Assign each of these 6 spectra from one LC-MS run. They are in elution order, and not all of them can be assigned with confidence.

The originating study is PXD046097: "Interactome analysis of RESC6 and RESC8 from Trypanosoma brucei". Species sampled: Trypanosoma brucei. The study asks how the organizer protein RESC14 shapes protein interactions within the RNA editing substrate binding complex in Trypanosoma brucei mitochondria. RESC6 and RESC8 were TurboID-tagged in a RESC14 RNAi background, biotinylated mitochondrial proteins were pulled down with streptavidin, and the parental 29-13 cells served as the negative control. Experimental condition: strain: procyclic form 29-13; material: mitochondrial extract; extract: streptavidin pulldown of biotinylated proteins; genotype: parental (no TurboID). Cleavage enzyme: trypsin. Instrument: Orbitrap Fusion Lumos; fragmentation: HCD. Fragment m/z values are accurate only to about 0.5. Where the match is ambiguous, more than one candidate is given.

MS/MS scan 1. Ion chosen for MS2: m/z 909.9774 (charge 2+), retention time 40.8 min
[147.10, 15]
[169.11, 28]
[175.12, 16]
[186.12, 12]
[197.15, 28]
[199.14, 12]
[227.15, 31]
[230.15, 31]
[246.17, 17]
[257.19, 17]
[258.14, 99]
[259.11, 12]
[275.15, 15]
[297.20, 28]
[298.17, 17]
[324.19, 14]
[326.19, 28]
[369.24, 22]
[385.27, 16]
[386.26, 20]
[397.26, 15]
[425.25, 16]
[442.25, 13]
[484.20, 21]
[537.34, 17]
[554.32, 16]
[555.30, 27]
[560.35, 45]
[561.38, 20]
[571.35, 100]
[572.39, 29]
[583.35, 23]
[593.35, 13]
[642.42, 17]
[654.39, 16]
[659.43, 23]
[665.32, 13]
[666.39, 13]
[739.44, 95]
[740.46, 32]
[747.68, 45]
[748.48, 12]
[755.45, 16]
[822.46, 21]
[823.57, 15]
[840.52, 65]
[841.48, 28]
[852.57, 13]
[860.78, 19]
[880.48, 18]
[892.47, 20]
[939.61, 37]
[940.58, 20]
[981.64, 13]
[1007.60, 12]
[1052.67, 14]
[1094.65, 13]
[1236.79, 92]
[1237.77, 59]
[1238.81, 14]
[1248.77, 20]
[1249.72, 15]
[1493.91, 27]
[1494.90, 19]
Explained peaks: -
Plausible peptides: no reliable match

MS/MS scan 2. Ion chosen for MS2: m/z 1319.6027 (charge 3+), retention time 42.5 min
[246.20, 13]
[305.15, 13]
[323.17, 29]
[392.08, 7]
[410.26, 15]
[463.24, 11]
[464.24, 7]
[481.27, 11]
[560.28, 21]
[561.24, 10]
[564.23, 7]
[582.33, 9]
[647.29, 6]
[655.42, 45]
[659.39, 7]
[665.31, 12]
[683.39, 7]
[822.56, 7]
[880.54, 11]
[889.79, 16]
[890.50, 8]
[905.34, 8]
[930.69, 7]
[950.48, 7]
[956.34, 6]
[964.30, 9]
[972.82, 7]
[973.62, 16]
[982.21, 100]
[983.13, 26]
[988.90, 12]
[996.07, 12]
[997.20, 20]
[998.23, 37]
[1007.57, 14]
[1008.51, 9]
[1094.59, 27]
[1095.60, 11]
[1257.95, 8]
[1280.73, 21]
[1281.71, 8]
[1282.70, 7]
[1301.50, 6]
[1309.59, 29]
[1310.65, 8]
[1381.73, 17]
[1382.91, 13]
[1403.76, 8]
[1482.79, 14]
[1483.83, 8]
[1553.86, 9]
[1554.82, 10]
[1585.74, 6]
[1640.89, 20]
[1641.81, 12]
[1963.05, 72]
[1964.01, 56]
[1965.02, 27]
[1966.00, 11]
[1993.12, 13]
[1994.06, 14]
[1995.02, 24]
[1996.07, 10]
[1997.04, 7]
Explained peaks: -
Plausible peptides: no peptide assigned

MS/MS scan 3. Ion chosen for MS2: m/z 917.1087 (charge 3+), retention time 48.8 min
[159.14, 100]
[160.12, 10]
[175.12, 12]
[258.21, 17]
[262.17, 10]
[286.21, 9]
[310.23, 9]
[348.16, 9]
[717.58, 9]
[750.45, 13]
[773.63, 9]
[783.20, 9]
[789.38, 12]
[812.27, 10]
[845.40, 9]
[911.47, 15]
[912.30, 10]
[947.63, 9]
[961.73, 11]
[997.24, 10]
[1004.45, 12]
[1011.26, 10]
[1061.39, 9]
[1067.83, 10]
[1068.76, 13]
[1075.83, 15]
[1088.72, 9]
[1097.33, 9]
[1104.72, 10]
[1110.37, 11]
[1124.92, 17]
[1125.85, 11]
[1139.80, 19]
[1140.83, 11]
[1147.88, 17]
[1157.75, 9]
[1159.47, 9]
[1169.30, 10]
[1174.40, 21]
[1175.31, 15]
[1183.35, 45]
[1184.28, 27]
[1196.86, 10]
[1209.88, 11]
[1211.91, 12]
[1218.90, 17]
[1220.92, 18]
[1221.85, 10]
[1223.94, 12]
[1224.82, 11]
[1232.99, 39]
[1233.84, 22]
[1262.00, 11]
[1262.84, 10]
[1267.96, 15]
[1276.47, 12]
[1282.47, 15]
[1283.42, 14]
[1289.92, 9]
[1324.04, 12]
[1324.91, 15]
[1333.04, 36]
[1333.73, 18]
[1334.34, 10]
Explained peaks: -
Plausible peptides: none found

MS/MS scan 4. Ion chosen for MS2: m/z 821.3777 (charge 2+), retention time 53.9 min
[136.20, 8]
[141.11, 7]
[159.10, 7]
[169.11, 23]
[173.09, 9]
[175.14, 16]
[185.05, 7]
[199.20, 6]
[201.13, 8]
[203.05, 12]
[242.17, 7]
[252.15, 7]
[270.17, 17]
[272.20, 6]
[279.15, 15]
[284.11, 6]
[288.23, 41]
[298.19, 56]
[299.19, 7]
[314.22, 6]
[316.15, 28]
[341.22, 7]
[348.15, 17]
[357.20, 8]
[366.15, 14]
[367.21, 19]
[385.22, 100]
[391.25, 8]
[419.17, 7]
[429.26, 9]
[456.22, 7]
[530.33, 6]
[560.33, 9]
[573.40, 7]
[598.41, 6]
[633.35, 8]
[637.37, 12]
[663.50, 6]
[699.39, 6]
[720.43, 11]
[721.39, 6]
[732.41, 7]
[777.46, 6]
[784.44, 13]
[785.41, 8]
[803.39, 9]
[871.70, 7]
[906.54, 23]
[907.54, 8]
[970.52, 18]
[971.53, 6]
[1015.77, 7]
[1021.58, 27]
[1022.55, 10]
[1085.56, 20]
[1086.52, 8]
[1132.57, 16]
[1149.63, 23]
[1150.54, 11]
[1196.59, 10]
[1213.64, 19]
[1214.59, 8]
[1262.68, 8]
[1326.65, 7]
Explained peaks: -
Plausible peptides: no peptide assigned

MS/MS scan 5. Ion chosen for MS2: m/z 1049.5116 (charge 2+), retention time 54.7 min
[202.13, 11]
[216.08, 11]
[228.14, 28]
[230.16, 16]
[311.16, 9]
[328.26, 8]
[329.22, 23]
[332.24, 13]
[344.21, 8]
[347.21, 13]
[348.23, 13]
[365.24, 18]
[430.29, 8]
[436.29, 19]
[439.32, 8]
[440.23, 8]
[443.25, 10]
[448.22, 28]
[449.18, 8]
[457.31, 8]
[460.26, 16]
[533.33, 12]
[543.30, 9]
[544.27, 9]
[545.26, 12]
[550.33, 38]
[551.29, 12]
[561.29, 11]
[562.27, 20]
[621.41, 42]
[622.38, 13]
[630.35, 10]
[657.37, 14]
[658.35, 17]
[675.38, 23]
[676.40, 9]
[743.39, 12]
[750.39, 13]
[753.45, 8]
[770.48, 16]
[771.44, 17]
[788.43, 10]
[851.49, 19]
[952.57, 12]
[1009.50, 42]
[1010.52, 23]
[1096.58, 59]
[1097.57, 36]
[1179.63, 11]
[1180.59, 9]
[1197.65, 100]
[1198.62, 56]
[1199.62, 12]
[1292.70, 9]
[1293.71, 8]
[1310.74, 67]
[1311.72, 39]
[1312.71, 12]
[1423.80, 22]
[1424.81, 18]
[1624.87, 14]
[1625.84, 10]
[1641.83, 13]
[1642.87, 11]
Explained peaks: -
Plausible peptides: unassigned

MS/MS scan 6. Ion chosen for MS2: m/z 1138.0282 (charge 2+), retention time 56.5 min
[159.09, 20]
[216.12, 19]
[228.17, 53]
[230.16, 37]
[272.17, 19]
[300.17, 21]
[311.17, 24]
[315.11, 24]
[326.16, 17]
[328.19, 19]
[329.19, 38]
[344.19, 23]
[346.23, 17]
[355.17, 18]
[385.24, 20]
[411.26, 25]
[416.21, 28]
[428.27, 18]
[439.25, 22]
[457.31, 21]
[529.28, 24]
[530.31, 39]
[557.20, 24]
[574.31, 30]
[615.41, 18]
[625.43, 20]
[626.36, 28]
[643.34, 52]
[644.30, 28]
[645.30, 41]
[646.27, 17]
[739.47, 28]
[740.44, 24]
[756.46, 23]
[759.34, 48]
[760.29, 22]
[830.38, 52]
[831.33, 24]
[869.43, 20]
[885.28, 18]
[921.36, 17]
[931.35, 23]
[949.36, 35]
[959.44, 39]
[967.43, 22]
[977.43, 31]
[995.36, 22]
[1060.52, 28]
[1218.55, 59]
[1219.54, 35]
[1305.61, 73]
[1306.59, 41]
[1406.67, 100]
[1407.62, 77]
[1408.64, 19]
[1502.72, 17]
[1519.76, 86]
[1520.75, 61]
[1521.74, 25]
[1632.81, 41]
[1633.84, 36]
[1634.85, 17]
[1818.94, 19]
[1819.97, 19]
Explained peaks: -
Plausible peptides: unidentified